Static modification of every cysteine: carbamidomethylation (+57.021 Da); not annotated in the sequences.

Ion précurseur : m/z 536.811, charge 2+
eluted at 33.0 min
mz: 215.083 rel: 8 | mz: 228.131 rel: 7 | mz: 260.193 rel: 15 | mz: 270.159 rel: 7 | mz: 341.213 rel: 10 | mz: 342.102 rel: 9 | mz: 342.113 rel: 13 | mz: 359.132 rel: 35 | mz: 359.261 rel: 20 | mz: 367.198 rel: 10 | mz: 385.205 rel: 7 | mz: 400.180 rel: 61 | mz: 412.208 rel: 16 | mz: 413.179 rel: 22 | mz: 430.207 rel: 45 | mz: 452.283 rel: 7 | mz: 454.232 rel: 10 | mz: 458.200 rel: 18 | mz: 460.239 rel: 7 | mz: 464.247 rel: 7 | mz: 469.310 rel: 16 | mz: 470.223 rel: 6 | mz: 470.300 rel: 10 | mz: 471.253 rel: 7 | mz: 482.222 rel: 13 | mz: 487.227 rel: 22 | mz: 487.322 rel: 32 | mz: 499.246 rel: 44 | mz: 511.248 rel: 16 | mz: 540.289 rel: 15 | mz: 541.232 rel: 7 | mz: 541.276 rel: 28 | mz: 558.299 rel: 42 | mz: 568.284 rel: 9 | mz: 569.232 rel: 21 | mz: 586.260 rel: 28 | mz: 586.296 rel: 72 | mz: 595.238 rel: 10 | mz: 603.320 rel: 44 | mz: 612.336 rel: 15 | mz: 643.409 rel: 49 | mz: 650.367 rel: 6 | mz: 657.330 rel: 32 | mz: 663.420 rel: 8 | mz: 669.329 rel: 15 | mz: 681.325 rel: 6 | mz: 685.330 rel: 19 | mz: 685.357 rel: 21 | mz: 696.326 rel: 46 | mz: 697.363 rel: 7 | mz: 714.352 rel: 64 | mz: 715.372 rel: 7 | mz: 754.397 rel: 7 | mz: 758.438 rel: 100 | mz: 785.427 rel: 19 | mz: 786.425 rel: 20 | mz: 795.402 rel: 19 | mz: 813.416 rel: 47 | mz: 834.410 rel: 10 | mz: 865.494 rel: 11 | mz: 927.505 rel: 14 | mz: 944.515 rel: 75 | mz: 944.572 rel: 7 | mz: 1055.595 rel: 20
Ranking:
  KWDGVQVLK: 99%
Molecular formula: C50H81N13O13; Cleavages seen: 7 of 8; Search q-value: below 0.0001
Matched peaks: y2 (260.193) | y3 (359.261) | y4 (487.322) | y6 (643.409) | y7 (758.438) | y8 (944.515) | b3 (430.207) | b4 (487.227) | b5 (586.296) | b6 (714.352) | b7 (813.416) | y4-H2O (469.310) | y4-NH3 (470.300) | y8-NH3++ (464.247) | b3-NH3 (413.179) | b5-H2O (568.284) | b7-H2O (795.402) | a5 (558.299) | a7 (785.427) | internal-VQ (228.131) | internal-WDG (359.132) | internal-DGVQ (400.180) | internal-WDGV (458.200) | a7 13C (786.425)

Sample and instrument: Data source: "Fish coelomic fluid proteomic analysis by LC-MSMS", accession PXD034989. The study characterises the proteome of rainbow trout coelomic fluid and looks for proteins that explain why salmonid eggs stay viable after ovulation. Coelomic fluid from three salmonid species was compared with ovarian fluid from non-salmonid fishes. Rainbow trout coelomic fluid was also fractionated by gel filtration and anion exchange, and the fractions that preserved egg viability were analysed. Digested with trypsin. Note that the instrument was timsTOF Pro.